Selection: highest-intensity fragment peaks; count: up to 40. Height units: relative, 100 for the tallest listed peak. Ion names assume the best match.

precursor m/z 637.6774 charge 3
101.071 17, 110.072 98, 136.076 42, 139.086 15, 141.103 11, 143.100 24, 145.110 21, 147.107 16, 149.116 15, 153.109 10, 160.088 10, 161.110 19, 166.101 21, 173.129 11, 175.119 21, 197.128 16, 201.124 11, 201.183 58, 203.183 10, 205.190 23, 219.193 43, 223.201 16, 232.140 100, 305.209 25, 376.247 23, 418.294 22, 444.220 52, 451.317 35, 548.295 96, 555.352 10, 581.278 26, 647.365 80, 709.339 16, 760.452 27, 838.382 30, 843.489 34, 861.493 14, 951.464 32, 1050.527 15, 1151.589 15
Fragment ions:
  232.140 y2
  110.072 H immonium
  548.295 b3
  647.365 b4
  444.220 y4
  843.489 b6-H2O
  951.464 y8
  838.382 y7
  760.452 b5
  581.278 y5
  376.247 b1
  175.119 y1
  101.071 Q immonium
  709.339 y6
  1050.527 y9
  1151.589 y10
  861.493 b6
  173.129 int TV-CO
  201.124 int TV
Best match: [iTRAQ8plex]-AGDVITVLEQHPDGR (prob. 0.99)
Theoretical neutral mass: 1910.0164 Da
Precursor mass error: -3.2 ppm
Intensity explained: 61%
Bonds covered: 12 of 14
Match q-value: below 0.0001
Order not shown by the fragments: G2-D3, P12-D13

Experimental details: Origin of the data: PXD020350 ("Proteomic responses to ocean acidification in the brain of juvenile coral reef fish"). Organism(s): Acanthochromis polyacanthus. The study examines how elevated CO2 (short-term, long-term developmental and inter-generational exposure) affects the brain proteome of 5-week-old juvenile spiny damselfish whose parents were either behaviourally sensitive or tolerant to elevated CO2. Pools of three brains per treatment and parental phenotype were labelled with iTRAQ 8-plex, giving two experiments (two family lines) each mixing four CO2 treatments for two parental phenotypes. Recorded for this sample: material: whole brain; time: juvenile, 5 weeks old; extract: protein, tryptic peptides, SCX fractionated; mixed channels: control and elevated CO2 (short-term, long-term, inter-generational) for sensitive and tolerant parental phenotypes. Cleaved with trypsin. Recorded on Q Exactive HF.